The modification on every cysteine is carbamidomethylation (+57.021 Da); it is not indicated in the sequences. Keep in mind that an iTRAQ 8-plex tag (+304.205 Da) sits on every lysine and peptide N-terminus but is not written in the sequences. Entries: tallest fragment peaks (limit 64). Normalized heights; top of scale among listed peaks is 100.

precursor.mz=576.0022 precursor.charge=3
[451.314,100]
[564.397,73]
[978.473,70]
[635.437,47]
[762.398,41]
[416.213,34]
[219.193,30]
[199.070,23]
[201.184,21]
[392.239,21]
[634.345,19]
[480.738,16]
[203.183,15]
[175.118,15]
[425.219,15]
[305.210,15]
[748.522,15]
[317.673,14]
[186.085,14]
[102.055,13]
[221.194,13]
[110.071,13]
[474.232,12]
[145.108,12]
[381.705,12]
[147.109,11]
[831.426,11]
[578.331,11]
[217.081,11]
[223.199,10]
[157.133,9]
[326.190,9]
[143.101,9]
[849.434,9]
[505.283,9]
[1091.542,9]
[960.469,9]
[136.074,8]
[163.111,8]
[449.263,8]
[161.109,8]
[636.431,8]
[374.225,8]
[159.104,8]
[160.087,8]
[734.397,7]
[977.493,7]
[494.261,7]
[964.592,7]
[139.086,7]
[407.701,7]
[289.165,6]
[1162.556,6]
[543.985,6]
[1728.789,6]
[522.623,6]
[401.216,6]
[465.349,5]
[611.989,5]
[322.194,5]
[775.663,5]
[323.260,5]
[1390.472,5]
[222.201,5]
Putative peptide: SGQGQSELALK
Chance of being right: 99%
Theoretical neutral mass: 1724.9882 Da
Observed mass: 1724.985 Da
Residues the ladder does not order: Q3-G4
Identified fragments: 102.055 imm(E), 186.085 internal GQ, 199.070 internal SE-18, 217.081 internal SE, 305.210 tag ion, 392.239 b1, 449.263 b2, 451.314 y1, 564.397 y2, 634.345 b4, 635.437 y3, 636.431 y3 iso1, 734.397 a5, 748.522 y4, 762.398 b5, 831.426 b6-18, 849.434 b6, 960.469 b7-18, 964.592 y6, 978.473 b7, 1091.542 b8

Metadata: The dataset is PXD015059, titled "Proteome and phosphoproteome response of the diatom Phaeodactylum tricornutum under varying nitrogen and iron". The specimen is from Phaeodactylum tricornutum. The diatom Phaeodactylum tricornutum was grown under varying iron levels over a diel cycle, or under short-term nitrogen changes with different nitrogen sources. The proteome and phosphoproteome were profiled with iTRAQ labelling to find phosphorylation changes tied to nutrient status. The sample: material: cells; fraction: fraction 2. Instrument of acquisition: LTQ Orbitrap Velos.